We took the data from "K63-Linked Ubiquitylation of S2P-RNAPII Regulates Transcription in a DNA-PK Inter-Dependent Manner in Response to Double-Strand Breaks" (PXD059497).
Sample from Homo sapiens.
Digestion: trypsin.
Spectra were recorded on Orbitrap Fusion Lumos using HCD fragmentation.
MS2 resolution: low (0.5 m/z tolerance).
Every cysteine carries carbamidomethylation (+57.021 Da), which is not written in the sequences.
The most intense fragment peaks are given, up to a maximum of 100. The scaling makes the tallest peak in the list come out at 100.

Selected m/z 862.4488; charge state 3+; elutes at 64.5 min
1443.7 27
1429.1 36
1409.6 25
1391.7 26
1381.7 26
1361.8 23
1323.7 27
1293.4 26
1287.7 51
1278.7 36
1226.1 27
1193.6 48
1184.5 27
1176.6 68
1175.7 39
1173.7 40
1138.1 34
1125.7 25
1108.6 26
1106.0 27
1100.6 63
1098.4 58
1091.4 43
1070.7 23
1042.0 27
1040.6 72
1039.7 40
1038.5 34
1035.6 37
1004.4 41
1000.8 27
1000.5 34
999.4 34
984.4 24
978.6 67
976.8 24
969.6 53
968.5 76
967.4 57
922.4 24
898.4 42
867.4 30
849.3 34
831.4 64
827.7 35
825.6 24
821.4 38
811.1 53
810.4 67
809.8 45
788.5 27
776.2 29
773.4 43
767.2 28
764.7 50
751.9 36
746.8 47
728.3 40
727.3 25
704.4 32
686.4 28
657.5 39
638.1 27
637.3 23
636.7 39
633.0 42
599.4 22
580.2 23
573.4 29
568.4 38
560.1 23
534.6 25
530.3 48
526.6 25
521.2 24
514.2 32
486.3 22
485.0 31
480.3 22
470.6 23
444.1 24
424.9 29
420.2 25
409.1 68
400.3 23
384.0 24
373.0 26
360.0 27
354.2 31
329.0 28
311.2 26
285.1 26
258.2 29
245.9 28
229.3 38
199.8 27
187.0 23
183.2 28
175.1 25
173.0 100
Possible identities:
1) EGKAAEAVAAAVGTGATTAAVMAAAGIAAI (confidence 0.50)
2) SLGLVDRNNEPLTHAMYNLASLR with an M+1 precursor (confidence 0.25)
The evidence is split between these peptides.
Measured neutral mass: 2584.325 Da
Peak identities, assuming the first: {"187.0": "b2", "229.3": "b5²⁺", "444.1": "y5", "657.5": "y8", "728.3": "b17²⁺", "788.5": "y9", "898.4": "b10", "1000.5": "b23²⁺", "1100.6": "b26²⁺", "1108.6": "b13-NH3", "1125.7": "b13"}